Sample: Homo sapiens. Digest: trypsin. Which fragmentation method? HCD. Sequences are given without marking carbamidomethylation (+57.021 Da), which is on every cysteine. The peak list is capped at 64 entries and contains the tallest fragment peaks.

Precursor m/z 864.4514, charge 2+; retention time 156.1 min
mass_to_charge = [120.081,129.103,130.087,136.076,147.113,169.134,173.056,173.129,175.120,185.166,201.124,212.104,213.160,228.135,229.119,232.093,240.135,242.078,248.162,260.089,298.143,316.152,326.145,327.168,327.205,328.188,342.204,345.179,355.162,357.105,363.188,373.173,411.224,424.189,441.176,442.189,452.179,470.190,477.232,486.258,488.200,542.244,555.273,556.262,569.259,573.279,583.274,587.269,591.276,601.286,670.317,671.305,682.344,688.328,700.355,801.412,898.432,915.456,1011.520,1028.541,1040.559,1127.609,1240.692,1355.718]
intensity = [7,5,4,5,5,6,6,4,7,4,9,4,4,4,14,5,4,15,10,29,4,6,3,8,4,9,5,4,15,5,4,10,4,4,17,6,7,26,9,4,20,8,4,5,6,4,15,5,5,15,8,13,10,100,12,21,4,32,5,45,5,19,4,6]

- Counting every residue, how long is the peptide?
  The peptide has 16 residues.

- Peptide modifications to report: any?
  Yes. Mods: deamidation on N14.

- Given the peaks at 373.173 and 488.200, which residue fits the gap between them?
  gap=115.027; residue=aspartate (D); residue mass=115.027

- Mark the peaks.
  688.328: y6
1028.541: y9
915.456: y8
260.089: b3
470.190: b5-18
801.412: y7
488.200: b5
1127.609: y10
441.176: int. PNNN(deam)
583.274: b6-18
355.162: b4-18
601.286: b6
242.078: b3-18
229.119: int. ID
671.305: y6-17
700.355: b7
682.344: b7-18
373.173: b4
248.162: y2
328.188: int. DLV
477.232: y4
201.124: int. SI
670.317: y6-18
173.056: b2
1355.718: y12
316.152: int. SID
232.093: a3
1011.520: y9-17
147.113: y1
1040.559: b10
129.103: y1-18
591.276: y5
342.204: int. IDL
173.129: int. SI-28
898.432: y8-17
228.135: int. IN
1240.692: y11
363.188: y3
213.160: int. LV
212.104: int. PN
345.179: y3-18
185.166: int. LV-28
130.087: y1-17
327.205: int. VIN
298.143: int. SID-18
326.145: int. PNN

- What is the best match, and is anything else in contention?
  DGSIDLVINLPNNN(deam)TK
Match probability: 0.95
Runners-up: DGSIDLVINLPNN(deam)NTK [0.05]
These differ only in where the modification sits.

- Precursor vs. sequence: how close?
  The theoretical value, m/z 864.4441, yields a relative error of +8.4 ppm.

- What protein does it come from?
  Carbamoyl-phosphate synthase [ammonia], mitochondrial (CPS1, P31327), residues 1429 to 1444.

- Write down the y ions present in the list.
  y1, y2, y3, y4, y5, y6, y7, y8, y9, y10, y11 and y12.